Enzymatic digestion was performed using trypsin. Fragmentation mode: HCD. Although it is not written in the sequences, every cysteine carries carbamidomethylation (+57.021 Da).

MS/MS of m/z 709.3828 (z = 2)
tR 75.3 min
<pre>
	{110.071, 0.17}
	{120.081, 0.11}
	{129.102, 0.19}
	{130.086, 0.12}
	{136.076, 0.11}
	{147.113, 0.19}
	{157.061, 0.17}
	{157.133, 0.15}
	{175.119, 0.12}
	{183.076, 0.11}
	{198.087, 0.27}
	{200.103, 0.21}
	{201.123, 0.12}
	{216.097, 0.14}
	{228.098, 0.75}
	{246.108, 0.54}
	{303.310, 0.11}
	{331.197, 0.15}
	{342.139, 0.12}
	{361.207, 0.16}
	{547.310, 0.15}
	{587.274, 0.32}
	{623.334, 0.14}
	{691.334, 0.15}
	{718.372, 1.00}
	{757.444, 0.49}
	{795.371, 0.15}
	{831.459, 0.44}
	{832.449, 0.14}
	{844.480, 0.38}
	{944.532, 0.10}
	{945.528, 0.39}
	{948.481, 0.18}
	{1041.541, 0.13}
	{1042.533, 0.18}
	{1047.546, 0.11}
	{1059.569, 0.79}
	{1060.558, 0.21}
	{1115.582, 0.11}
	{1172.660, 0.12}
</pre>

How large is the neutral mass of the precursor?
Neutral mass: 1416.751 Da; formula: (m/z − 1.00728) × 2.

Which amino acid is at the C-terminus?
Lysine (K)

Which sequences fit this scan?
SSAINTSPISVVDK (99%)

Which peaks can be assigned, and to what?
y10+ 1059.569, b3-H2O+ 228.098, b3+ 246.108, y7+ 757.444, y9+ 945.528, y8+ 844.480, internal-NT-H2O 198.087, y1-H2O+ 129.102, y1+ 147.113, y10-NH3+ 1042.533, b2-H2O+ 157.061, y3+ 361.207, y5+ 547.310, internal-NT 216.097, y1-NH3+ 130.086, internal-IS 201.123, y11+ 1172.660

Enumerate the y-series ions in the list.
y1, y3, y5, y7, y8, y9, y10 and y11.

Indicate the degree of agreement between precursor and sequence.
Calc. m/z 709.3803, error +3.5 ppm.